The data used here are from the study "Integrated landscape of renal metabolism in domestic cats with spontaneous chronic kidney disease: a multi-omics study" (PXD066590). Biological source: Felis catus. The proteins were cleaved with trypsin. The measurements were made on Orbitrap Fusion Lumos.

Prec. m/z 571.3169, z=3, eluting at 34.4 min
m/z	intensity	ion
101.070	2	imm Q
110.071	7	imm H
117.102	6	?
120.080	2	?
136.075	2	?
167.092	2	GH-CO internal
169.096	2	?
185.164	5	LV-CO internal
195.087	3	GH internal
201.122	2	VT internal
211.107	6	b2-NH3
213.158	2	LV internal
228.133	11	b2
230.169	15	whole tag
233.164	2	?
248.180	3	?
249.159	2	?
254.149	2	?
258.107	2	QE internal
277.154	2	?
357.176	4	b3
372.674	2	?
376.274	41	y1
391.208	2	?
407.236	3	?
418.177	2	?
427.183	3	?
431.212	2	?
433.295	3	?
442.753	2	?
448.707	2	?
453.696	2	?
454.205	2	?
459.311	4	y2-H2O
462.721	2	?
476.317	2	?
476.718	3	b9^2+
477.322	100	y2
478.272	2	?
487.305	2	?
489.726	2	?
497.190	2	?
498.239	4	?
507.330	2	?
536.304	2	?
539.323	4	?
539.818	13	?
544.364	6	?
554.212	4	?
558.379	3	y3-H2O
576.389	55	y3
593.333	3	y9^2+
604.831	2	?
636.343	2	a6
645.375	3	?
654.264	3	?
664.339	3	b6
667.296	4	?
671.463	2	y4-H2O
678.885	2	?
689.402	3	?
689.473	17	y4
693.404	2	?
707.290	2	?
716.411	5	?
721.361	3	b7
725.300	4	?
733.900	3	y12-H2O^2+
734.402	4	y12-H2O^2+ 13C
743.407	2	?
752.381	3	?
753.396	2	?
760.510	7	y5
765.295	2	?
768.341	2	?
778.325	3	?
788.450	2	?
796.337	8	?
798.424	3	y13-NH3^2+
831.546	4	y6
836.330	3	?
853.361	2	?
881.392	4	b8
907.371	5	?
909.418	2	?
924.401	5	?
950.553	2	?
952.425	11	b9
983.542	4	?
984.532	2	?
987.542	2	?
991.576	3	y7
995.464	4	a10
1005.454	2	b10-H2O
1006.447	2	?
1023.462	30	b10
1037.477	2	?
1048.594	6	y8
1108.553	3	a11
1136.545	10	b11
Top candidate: VQELGHGC[Carbamidomethyl]AALVTK[TMT6plex]
Chance of being right: 99%
Not ruled out: nothing close
Calculated monoisotopic mass: 1710.9290 Da; Error: -0.1 ppm; Matched intensity: 68%; Backbone bonds with an ion: 11 of 13; Protein: Talin 1 (TLN1, A0ABI7X3Y4); Position in protein: 1937-1950; Organism: Felis catus; Measured neutral mass: 1710.929 Da